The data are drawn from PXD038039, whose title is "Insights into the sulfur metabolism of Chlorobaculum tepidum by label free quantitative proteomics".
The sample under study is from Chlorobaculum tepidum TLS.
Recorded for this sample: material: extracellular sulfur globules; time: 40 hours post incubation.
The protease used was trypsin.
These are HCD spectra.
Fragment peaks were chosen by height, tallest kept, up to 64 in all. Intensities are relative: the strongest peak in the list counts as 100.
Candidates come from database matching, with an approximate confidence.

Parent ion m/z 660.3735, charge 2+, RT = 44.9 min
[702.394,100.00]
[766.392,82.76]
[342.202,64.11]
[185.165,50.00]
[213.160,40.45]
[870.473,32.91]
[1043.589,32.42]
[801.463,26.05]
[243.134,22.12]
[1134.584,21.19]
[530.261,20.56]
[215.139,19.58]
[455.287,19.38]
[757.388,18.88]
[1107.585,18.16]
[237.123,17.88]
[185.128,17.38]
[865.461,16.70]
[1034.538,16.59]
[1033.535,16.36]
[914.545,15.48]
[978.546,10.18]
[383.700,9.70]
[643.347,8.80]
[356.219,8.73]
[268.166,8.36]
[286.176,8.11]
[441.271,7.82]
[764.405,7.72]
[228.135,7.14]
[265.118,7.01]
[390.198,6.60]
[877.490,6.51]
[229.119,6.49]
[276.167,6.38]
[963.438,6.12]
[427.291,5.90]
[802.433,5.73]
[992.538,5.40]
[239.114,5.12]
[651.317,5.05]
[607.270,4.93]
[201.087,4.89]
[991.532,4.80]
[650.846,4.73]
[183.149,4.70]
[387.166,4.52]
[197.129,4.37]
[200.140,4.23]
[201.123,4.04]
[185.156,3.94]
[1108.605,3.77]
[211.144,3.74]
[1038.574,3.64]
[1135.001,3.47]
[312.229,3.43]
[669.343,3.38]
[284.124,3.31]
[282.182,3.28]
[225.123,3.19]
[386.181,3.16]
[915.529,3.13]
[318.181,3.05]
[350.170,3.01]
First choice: VIEIVPLAYM(+15.99)R
Match confidence: confident, 99%
Alternatives: none found
Modifications: oxidation on M10
Precursor mass error: +0.4 ppm
Backbone bonds with an ion: 5 of 10
Protein's organism: Chlorobaculum tepidum
Order not fixed by the main ion series: V1-I2, L7-R11
Fragment annotation:
185.165: a2
213.160: b2
282.182: int PLA
342.202: b3
356.219: int IEI
383.700: y6^2
427.291: a4
455.287: b4
669.343: y5
702.394: y6-CH4SO
766.392: y6
801.463: y7-CH4SO
865.461: y7
914.545: y8-CH4SO
978.546: y8
1043.589: y9-CH4SO
1107.585: y9